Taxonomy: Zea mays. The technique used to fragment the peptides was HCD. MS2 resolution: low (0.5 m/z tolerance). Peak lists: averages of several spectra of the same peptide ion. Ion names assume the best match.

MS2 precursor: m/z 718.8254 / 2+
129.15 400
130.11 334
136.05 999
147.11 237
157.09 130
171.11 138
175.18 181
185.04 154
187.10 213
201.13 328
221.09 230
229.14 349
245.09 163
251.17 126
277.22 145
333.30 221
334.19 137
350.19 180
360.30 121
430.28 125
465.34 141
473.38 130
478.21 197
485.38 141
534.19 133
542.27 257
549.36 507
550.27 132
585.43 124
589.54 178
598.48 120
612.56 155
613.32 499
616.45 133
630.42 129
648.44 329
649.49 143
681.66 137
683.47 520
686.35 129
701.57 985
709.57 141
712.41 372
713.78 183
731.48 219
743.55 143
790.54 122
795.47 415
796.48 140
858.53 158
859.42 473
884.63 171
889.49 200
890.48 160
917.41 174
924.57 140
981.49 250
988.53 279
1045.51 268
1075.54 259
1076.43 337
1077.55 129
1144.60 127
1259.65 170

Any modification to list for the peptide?
Yes: oxidation on M9 and oxidation on M10.

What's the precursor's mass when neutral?
Result 1435.636 Da; calc: (m/z − 1.00728) × 2.

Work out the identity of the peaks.
147.11 y1 +K, 542.27 y4 +M[+15.9949]M[+15.9949]T, 613.32 y5 +A, 712.41 y6 +V, 859.42 y7 +F, 430.28 y7^2+, 988.53 y8 +E, 1045.51 y9 +G, 229.14 b2 +ID, 129.15 y1-H2O, 201.13 a2, 136.05 immonium Y

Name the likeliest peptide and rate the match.
IDYGEFVAM[+15.9949]M[+15.9949]TK 99%

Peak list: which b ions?
b2.

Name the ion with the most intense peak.
The peak at m/z 136.05 is assigned to immonium Y, which represents the immonium ion of tyrosine.

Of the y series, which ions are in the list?
y1, y4, y5, y6, y7, y8 and y9.

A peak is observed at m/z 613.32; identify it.
What appears at m/z 613.32 is y5, namely the last 5 residues (AMMTK), charge 1+.